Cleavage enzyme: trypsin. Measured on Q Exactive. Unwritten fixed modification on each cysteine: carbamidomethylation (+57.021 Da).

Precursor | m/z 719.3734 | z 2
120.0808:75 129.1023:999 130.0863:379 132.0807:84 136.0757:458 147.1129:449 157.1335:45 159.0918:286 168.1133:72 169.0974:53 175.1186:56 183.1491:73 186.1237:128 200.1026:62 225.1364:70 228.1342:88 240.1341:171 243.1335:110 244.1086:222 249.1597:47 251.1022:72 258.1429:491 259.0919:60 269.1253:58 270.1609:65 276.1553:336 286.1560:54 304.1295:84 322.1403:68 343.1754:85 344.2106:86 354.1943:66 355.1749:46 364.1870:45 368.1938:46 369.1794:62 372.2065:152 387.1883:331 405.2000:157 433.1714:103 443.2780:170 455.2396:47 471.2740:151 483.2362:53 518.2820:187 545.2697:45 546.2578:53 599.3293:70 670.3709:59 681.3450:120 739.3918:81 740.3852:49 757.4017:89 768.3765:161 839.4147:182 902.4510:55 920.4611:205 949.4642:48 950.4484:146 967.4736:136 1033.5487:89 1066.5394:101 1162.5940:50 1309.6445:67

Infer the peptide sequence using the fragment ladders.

The precursor at m/z 719.3734 with charge 2+ has a neutral mass of 1436.732 Da.

Start at 19.018 (water plus a proton) and follow the y series from the C-terminus:
y1 147.1129: +128.0951 = K
y2 276.1553: +129.0424 = E
y3 405.2000: +129.0447 = E
y4 518.2820: +113.0820 = L/I
y5 681.3450: +163.0630 = Y
y6 768.3765: +87.0315 = S
y7 839.4147: +71.0382 = A
y8 967.4736: +128.0589 = Q
y9 1066.5394: +99.0658 = V
y11 1309.6445: +243.1051 = a gap (could be D + K, or D + Q, or E + N, or G + W, in either order)
Spacing between the final y ion and MH+: 128.10 = K

The b ions, taken from the N-terminus, build up from a proton (1.007):
b2 186.1237: +185.1164 = a gap (could be G + K, in either order)
b3 372.2065: +186.0828 = W
b4 471.2740: +99.0675 = V
b5 599.3293: +128.0553 = Q
b6 670.3709: +71.0416 = A
b7 757.4017: +87.0308 = S
b8 920.4611: +163.0594 = Y
b9 1033.5487: +113.0876 = L/I
b10 1162.5940: +129.0453 = E
Going from the last b ion to the whole peptide (MH+ minus water): 257.13 = a gap (could be A + W, or E + K, or R + T, in either order)

Between the cleavages of b 186.1237 and y 1309.6445, by the precursor mass: 57.02 = G

The assignment is KGWVQASYLEEK, and calculation gives its mass as 1436.730 Da. The masses do not tell L from I, so that choice is not read from the ladders.

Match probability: 99%
Fragment matches:
| m/z | ion |
|---|---|
| 129.10 | y1-H2O |
| 258.14 | y2-H2O |
| 136.08 | Imm-Y |
| 147.11 | y1 |
| 130.09 | y1-NH3 |
| 276.16 | y2 |
| 387.19 | y3-H2O |
| 159.09 | Imm-W |
| 244.11 | int(GW) |
| 920.46 | b8 |
| 518.28 | y4 |
| 839.41 | y7 |
| 443.28 | a4 |
| 768.38 | y6 |
| 405.20 | y3 |
| 372.21 | b3 |
| 471.27 | b4 |
| 950.45 | y8-NH3 |
| 967.47 | y8 |
| 186.12 | b2 |
| 681.35 | y5 |
| 243.13 | int(LE) |
| 1066.54 | y9 |
| 1033.55 | b9 |
| 757.40 | b7 |
| 228.13 | int(VQ) |
| 344.21 | a3 |
| 343.18 | int(GWV) |
| 304.13 | int(ASY-H2O) |
| 739.39 | b7-H2O |
| 168.11 | b2-H2O |
| 251.10 | int(SY) |
| 599.33 | b5 |
| 322.14 | int(ASY) |
| 1309.64 | y11 |
| 354.19 | b3-H2O |
| 200.10 | int(QA) |
| 259.09 | int(EE) |
| 670.37 | b6 |
| 902.45 | b8-H2O |
| 286.16 | int(WV) |
| 169.10 | b2-NH3 |
| 1162.59 | b10 |
| 949.46 | y8-H2O |
| 355.17 | b3-NH3 |
| 364.19 | int(SYL) |